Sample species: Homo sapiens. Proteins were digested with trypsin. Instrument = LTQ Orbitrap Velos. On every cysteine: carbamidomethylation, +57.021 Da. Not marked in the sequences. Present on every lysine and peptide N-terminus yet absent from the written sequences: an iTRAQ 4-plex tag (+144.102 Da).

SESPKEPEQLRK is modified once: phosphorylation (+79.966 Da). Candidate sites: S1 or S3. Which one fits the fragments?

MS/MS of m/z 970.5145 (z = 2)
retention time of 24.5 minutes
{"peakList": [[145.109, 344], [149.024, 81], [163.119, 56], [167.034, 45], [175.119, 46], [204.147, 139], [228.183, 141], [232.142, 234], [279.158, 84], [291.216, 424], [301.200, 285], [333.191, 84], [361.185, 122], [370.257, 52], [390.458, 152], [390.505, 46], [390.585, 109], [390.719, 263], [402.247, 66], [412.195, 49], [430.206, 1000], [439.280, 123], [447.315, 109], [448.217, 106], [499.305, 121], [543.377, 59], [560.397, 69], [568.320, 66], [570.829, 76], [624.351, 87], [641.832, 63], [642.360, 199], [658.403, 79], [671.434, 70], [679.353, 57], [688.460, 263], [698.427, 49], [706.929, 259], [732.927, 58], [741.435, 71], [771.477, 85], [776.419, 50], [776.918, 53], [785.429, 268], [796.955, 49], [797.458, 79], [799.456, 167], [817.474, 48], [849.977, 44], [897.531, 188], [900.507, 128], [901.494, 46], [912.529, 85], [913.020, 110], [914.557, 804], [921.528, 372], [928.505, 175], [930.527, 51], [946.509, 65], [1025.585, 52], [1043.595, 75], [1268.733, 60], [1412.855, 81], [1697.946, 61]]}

b1 at 232.142 and b2 at 361.185 can be matched with the modification on S3, but not with it on S1. S3 is the site: SES(ph)PKEPEQLRK.

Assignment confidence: near certain, 99%
Fragment annotation: 145.109 tag ion; 204.147 a1; 232.142 b1; 291.216 y1; 333.191 a2; 361.185 b2; 370.257 internal PK; 402.247 internal KE; 430.206 b3-98; 447.315 y2; 499.305 internal PKE; 543.377 y3-17; 560.397 y3; 624.351 internal PEQLR; 641.832 b9-98(2+); 658.403 y8(2+); 671.434 y4-17; 688.460 y4; 706.929 y9(2+); 741.435 y10-98(2+); 776.419 b11-98(2+); 776.918 b11-98(2+) isotope; 799.456 b5-98; 897.531 y6-17; 914.557 y6; 921.528 prec-98(2+); 928.505 b6-98; 1043.595 y7; 1412.855 y9